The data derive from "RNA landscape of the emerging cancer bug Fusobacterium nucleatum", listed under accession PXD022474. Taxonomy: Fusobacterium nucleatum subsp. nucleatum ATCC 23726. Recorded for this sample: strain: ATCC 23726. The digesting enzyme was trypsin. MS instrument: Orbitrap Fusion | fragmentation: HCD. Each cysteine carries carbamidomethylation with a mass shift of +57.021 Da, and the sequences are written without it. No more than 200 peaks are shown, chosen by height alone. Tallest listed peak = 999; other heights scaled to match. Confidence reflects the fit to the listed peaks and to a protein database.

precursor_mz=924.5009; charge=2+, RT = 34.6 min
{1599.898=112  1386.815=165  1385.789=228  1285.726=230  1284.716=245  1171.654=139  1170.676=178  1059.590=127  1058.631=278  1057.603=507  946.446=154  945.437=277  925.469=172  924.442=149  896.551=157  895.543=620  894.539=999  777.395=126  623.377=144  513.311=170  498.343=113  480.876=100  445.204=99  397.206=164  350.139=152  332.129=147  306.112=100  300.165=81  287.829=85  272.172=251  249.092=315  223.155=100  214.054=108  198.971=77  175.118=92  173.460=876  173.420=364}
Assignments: y1 = 175.12, y2 = 272.17, y4 = 498.34, y8 = 894.54, y9 = 1057.60, y10 = 1170.68, y11 = 1284.72, y12 = 1385.79, y14 = 1599.90, b2 = 249.09, b3 = 350.14, b3-H2O = 332.13, b4-H2O = 445.20, internal PGIE = 397.21, internal PGIEIL = 623.38, y8 M+1 = 895.54, y8 M+2 = 896.55, y11 M+1 = 1285.73
Proposed sequence: TM(+15.99)TLTNLYPGIEILPR
Confidence: 99%
Modifications: oxidation on M2; Monoisotopic mass: 1846.9863 Da; Protein match: Peptidase S8/S53 domain-containing protein (HMPREF0397_0469, D5RB84); Protein positions: 178-193; Taxon: Fusobacterium nucleatum